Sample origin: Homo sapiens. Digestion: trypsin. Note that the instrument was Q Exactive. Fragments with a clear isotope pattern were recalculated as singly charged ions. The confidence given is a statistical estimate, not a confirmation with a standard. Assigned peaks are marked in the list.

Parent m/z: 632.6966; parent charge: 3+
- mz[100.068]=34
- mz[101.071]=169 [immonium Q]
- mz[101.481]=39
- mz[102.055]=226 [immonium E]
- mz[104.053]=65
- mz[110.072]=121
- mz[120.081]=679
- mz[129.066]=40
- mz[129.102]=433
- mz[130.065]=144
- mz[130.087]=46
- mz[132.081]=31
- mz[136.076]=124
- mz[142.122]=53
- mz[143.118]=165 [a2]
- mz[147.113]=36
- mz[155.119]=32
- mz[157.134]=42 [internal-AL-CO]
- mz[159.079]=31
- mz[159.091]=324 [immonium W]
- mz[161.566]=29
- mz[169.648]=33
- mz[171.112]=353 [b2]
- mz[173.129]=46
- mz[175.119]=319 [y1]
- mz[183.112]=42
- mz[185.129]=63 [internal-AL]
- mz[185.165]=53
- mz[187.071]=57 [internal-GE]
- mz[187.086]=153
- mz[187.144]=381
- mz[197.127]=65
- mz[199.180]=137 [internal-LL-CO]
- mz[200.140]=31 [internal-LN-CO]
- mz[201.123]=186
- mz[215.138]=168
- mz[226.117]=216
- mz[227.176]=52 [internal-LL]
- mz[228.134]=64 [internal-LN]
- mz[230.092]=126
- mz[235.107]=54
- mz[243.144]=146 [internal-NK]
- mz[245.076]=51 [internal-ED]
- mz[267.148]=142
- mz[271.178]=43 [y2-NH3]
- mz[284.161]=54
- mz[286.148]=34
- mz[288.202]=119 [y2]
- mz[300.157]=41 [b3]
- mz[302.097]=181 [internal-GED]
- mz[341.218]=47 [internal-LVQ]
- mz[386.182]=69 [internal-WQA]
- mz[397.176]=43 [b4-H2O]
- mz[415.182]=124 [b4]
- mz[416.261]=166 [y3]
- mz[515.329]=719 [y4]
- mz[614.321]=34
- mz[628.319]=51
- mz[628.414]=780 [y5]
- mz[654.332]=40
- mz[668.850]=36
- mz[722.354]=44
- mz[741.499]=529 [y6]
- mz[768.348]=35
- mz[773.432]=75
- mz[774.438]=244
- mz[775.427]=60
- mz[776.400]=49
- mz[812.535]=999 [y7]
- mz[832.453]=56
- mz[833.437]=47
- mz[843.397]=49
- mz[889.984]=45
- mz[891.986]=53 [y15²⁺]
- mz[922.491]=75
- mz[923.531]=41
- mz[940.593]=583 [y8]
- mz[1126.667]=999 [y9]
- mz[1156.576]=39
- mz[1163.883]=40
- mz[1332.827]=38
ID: LGEDLNKWQALLVQIR - 0.99
Modified residues: none
Formula: C86H142N24O24
Monoisotopic mass: 1895.0629 Da
Explained intensity: 62%
Cleavages seen: 13 of 15
Protein: Cytoplasmic dynein 1 heavy chain 1 (DYNC1H1, Q14204)
Protein positions: 1072-1087
Observed mass: 1895.068 Da
Order taken from the database: L5-K7